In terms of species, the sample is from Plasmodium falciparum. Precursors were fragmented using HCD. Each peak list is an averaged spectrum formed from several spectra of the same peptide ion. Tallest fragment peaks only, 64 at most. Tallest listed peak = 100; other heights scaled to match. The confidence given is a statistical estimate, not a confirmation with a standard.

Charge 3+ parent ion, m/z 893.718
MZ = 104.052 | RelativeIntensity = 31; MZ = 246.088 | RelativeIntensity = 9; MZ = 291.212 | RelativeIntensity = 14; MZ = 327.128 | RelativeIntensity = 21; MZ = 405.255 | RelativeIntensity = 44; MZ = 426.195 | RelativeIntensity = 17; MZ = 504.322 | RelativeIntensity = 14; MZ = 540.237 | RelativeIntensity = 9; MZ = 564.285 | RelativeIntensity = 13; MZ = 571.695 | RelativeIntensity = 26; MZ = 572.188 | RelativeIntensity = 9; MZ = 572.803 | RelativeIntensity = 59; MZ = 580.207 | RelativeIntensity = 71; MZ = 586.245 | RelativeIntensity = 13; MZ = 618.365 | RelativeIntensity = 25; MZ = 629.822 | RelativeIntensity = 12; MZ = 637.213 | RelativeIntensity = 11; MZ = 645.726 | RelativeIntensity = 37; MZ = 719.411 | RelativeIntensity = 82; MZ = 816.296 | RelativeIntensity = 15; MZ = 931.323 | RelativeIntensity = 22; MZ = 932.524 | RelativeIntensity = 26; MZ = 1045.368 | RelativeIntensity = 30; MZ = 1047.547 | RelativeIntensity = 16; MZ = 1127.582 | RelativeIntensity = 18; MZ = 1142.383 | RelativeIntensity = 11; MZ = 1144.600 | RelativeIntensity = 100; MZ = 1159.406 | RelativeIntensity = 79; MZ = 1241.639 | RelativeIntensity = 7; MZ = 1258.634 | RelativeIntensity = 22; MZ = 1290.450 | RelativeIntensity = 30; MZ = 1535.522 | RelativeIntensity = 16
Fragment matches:
- y_1, 291.212
- y_2, 405.255
- y_3, 504.322
- y_4, 618.365
- y_5, 719.411
- y_7, 932.524
- y_8, 1047.547
- y_9, 1144.600
- y_9^2+, 572.803
- y_10, 1258.634
- y_10^2+, 629.822
- b_3, 586.245
- b_5, 816.296
- b_6, 931.323
- b_7, 1045.368
- b_8, 1159.406
- b_9, 1290.450
- b_11, 1535.522
- y_9-NH3, 1127.582
- y_9-NH3^2+, 564.285
- b_8-NH3, 1142.383
- int. NM, 246.088
- int. NPD, 327.128
- int. PDNV, 426.195
- Imm-M, 104.052
Rank 1: [iTRAQ4plex]-YMM[Oxidation]DDDNNMMNPDNVTNVNK[iTRAQ4plex]
How sure: 0.60
Alternatives: [iTRAQ4plex]-YM[Oxidation]MDDDNNMMNPDNVTNVNK[iTRAQ4plex] (confidence 0.35)